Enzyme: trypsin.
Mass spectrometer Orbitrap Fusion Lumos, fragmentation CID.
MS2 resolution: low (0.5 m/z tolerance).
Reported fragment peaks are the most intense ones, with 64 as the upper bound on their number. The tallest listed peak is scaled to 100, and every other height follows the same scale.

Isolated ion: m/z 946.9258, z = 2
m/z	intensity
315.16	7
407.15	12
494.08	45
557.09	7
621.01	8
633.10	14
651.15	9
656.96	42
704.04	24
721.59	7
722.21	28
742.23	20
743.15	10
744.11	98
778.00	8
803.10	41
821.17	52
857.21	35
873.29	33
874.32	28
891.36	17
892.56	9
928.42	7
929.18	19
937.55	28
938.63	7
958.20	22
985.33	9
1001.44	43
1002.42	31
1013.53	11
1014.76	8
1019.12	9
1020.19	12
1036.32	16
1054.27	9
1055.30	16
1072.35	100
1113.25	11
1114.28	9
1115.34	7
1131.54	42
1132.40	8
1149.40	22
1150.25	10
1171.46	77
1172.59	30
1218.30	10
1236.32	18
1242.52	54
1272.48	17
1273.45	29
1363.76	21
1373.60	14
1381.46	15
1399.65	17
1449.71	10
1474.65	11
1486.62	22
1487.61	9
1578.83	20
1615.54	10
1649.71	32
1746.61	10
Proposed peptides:
* DTMATMAVNTLSYSEMK [confident, 99%]
PTMs: none
Chemical formula: C78H129N19O29S3
Calculated mass: 1891.8366 Da
Intensity explained: 62%
Bond coverage: 13 of 16
Order taken from the database: D1-A4
Fragment ions: {"407.15": "y3+", "494.08": "y4+", "633.10": "b6-H2O+", "651.15": "b6+", "656.96": "y5+", "704.04": "b7-H2O+", "722.21": "b7+", "744.11": "y6+", "803.10": "b8-H2O+", "821.17": "b8+", "857.21": "y7+", "958.20": "y8+", "1036.32": "b10+", "1054.27": "y9-H2O+", "1055.30": "y9-NH3+", "1072.35": "y9+", "1149.40": "b11+", "1150.25": "b11+ 13C", "1171.46": "y10+", "1172.59": "y10+ 13C", "1218.30": "b12-H2O+", "1236.32": "b12+", "1242.52": "y11+", "1373.60": "y12+", "1381.46": "b13-H2O+", "1399.65": "b13+", "1474.65": "y13+", "1486.62": "b14+", "1487.61": "b14+ 13C", "1615.54": "b15+", "1746.61": "b16+"}